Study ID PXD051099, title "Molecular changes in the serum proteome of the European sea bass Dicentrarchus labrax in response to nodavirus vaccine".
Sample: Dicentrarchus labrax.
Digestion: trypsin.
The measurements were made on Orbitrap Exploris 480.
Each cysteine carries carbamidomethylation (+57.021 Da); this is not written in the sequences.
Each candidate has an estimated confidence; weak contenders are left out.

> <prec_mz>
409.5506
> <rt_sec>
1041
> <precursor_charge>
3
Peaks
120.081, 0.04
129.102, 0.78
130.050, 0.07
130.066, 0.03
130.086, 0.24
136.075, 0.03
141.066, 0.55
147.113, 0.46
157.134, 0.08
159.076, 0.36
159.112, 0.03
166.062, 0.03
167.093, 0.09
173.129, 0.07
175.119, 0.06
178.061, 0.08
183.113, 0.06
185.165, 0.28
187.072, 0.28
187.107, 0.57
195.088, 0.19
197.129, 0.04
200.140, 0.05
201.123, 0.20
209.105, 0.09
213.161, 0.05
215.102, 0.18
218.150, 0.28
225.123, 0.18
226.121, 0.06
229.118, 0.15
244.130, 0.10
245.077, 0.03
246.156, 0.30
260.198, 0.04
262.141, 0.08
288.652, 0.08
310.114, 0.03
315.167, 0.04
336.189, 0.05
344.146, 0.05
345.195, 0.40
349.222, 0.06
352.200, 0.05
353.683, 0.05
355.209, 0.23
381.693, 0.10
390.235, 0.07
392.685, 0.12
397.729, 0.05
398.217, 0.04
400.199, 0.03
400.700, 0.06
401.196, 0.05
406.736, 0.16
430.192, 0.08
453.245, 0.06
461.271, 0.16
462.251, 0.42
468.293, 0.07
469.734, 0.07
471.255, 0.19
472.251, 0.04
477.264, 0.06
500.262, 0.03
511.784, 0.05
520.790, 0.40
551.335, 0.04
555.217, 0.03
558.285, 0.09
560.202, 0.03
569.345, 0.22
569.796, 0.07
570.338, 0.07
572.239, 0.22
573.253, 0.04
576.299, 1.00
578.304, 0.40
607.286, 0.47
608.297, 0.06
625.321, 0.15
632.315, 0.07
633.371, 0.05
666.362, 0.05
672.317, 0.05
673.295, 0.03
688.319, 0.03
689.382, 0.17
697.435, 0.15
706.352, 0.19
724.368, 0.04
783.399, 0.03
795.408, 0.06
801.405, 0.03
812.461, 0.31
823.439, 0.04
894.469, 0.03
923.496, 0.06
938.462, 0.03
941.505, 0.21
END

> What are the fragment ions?
147.113: y(1) +K; 218.150: y(2) +A; 355.209: y(3) +H; 468.293: y(4) +I; 569.345: y(5) +T; 697.435: y(6) +K; 349.222: y(6)^2+; 812.461: y(7) +D; 406.736: y(7)^2+; 941.505: y(8) +E; 471.255: y(8)^2+; 520.790: y(9)^2+ +V; 578.304: y(10)^2+ +D; 187.072: b(2) +AD; 129.102: y(1)-H2O; 130.086: y(1)-NH3; 200.140: y(2)-H2O; 201.123: y(2)-NH3; 551.335: y(5)-H2O; 397.729: y(7)-H2O^2+; 923.496: y(8)-H2O; 462.251: y(8)-H2O^2+; 511.784: y(9)-H2O^2+; 569.796: y(10)-NH3^2+; 159.076: a(2); 344.146: int. DVE; 352.200: int. TIH

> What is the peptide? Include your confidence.
ADVEDKTIHAK (prob. 99%)

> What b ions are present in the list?
b2.

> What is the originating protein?
B30.2/SPRY domain-containing protein (si:ch211-14a17.10, A0A8P4GA14), residues 1387 to 1397.

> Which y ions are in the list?
y1, y2, y3, y4, y5, y6, y7, y8, y9 and y10.